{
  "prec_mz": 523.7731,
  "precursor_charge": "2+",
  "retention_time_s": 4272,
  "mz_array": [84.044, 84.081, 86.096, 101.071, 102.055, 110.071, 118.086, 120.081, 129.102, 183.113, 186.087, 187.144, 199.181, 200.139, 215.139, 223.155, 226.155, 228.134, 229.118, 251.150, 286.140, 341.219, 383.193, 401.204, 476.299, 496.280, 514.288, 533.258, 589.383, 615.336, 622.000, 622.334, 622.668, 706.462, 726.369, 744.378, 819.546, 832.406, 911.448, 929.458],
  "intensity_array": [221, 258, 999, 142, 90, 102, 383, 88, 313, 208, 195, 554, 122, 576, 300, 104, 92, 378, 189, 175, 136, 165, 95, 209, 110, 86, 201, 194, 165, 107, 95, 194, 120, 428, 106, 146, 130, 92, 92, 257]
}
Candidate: TLADLTEGQV
Estimated probability: 99%
Calculated monoisotopic mass: 1045.5292 Da
Backbone bonds with an ion: 6 of 9
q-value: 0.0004
Source protein: DNA-directed RNA polymerase III subunit RPC4 (POLR3D, P05423)
Position in protein: 317-326
Protein's organism: Homo sapiens
Measured neutral mass: 1045.532 Da
Residues the ladder does not order: T1-L2, A3-D4, G8-Q9
Labelled peaks: imm L/I at 86.096 | a2 at 187.144 | y1 at 118.086 | y2-H2O at 228.134 | b2 at 215.139 | b9 at 929.458 | imm E-H2O at 84.044 | b4 at 401.204 | b5 at 514.288 | int. GQ at 186.087 | y5 at 533.258 | y2-NH3 at 229.118 | b7 at 744.378 | imm Q at 101.071 | y3-NH3 at 286.140 | b6 at 615.336 | b7-H2O at 726.369 | b4-H2O at 383.193 | y8 at 832.406 | b9-H2O at 911.448 | imm E at 102.055 | b5-H2O at 496.280

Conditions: This sample is of Homo sapiens origin. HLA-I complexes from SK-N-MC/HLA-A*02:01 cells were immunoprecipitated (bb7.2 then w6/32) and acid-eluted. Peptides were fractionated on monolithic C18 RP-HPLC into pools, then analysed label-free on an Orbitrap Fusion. Conditions of this sample: run type: fraction series; strain: SK-N-MC expressing HLA-A*02:01; material: cells; health: Ewing sarcoma; treatment: interferon gamma; dose: 100 IU/mL; time: 24 h; extract: HLA class I peptides (bb7.2 immunoprecipitation); fraction: 8. There was no protease digestion in this experiment. Instrument = Orbitrap Fusion; fragmentation = HCD.